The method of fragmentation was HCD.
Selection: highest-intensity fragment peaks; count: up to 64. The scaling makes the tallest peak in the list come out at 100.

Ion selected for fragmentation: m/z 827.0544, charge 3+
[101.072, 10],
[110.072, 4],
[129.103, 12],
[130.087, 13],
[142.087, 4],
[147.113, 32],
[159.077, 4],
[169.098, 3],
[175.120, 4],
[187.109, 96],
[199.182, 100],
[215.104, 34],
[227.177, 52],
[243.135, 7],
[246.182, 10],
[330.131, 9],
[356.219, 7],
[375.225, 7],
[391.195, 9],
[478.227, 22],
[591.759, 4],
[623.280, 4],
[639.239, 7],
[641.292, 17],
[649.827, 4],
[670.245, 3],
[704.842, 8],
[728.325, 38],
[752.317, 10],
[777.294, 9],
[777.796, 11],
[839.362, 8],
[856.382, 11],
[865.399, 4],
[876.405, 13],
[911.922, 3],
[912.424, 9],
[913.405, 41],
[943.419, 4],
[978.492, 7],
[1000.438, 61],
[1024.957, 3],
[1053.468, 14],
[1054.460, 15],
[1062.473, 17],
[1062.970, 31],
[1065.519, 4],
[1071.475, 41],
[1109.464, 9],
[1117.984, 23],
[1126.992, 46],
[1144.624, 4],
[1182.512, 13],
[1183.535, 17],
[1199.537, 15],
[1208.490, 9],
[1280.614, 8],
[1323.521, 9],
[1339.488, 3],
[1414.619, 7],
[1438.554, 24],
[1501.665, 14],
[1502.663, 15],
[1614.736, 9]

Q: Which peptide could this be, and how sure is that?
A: LLEGEDAHLSSQQASGQSYSSRE, high

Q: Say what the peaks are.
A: 101.072: Q immonium, 110.072: H immonium, 159.077: int AS, 199.182: a2, 227.177: b2, 243.135: int LE, 356.219: b3, 391.195: y3, 478.227: y4, 591.759: y11-NH3^2, 623.280: y5-H2O, 641.292: y5, 704.842: b13^2, 728.325: y6, 839.362: y7-NH3, 856.382: y7, 911.922: y17^2, 913.405: y8, 978.492: b9, 1000.438: y9, 1024.957: y19-H2O^2, 1053.468: y10-H2O, 1062.473: y20^2, 1062.970: y20^2 13C, 1065.519: b10, 1071.475: y10, 1117.984: y21-H2O^2, 1126.992: y21^2, 1182.512: y11-NH3, 1183.535: y22^2, 1199.537: y11, 1280.614: b12, 1414.619: y13, 1501.665: y14, 1502.663: y14 13C, 1614.736: y15

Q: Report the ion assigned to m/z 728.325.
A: At m/z 728.325: y6, corresponding to the last 6 residues (SYSSRE), charge 1+.